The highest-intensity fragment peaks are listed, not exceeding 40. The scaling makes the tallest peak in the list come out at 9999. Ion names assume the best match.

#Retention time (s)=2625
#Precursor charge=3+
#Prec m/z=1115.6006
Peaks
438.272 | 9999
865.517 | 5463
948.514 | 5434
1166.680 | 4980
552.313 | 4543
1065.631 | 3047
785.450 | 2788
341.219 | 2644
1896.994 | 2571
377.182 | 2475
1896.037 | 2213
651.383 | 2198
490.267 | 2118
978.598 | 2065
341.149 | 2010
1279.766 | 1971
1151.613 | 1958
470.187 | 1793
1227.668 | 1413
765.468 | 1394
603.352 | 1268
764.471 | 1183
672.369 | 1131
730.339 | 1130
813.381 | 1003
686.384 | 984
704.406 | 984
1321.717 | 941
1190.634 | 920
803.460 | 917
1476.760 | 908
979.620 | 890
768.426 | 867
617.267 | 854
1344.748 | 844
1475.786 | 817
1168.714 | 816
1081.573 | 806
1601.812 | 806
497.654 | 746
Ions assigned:
341.149: internal-PGAD
341.219: y3
377.182: b3
438.272: y4
470.187: internal-PGADE
490.267: b4
552.313: y5
603.352: b5
651.383: y6
686.384: b6-H2O
704.406: b6
764.471: y7
785.450: b7-H2O
803.460: b7
865.517: y8
948.514: y18++
978.598: y9
1065.631: y10
1151.613: b10
1166.680: y11
1279.766: y12
1321.717: b12
Likeliest peptide: VYNLITVYNAGIGAPGADEFLTSLTLVNPPPK
Estimated confidence: 99%
Chemical formula: C155H242N36O46; Error: +2.9 ppm; Explained intensity: 75%; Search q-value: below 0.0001; Precursor neutral mass: 3343.780 Da; Order not fixed by the main ion series: V1-N3, Y8-A10, G11-I12, G13-A14, P15-F20, P30-K32

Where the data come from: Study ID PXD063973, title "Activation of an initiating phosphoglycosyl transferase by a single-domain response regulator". Source species: Myxococcus xanthus DK 1622. Conditions of this sample: strain: DK1622 background; material: cells. Digestion of the proteins employed trypsin. The measurements used Orbitrap Exploris 480 as the mass spectrometer and HCD for fragmentation.